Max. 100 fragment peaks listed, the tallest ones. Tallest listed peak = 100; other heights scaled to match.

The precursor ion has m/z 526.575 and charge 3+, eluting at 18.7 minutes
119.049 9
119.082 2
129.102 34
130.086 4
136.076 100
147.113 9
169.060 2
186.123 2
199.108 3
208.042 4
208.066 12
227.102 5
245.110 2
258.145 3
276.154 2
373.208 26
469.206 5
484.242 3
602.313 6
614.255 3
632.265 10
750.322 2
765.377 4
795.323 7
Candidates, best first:
1. EGDGKYYYTQPEK (0.90)
Mods: none
Explained intensity: 87%
Bond coverage: 5 of 12
Protein match: Venom protein (A0A646QCB8)
Location: 90-102
Measured neutral mass: 1576.703 Da
Order not shown by the fragments: E1-Y7, T9-Q10
Matched peaks:
| m/z | ion |
|---|---|
| 129.102 | y1-H2O |
| 130.086 | y1-NH3 |
| 136.076 | imm. Y |
| 147.113 | y1 |
| 169.060 | b2-H2O |
| 186.123 | internal GK |
| 199.108 | internal PE-CO |
| 227.102 | internal PE |
| 258.145 | y2-H2O |
| 276.154 | y2 |
| 373.208 | y3 |
| 469.206 | b5-H2O |
| 484.242 | y4-NH3 |
| 602.313 | y5 |
| 632.265 | b6-H2O |
| 765.377 | y6 |
| 795.323 | b7-H2O |

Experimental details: Recorded for this sample: organism: Hemiscolopendra marginata; material: whole venom; extract: tryptic digest with spiked E. coli protein standards. Enzyme: trypsin. Data acquired on Q Exactive HF.